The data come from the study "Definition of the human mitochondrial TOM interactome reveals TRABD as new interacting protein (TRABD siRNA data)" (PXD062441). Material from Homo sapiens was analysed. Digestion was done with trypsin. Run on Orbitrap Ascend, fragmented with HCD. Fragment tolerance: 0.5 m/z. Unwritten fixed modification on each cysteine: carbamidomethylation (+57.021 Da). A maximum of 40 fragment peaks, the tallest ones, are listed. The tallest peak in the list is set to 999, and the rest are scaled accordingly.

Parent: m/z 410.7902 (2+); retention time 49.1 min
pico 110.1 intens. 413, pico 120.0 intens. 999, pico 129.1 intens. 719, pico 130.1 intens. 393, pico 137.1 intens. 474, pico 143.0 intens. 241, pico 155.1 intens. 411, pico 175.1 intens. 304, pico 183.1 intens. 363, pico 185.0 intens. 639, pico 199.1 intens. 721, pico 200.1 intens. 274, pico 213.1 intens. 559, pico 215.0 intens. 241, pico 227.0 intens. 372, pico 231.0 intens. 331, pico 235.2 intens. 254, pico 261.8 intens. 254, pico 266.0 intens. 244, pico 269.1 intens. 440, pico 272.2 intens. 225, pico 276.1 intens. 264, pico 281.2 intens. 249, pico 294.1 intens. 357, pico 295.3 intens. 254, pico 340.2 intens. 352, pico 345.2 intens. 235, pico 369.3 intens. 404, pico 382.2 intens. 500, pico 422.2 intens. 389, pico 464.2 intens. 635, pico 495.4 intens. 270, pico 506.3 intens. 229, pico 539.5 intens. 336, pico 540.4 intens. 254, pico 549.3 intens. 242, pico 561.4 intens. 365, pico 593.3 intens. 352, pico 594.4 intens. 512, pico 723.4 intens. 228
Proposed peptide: LVLILNK[+8.0142]
How sure: 0.85
Precursor error: -1.8 ppm; Explained intensity: 22%; Bonds covered: 5 of 6; Neutral mass: 819.566 Da; Residues the ladder does not order: L1-V2
Explained peaks: 137.1 y1-H2O, 155.1 y1, 185.0 a2, 213.1 b2, 269.1 y2, 382.2 y3, 495.4 y4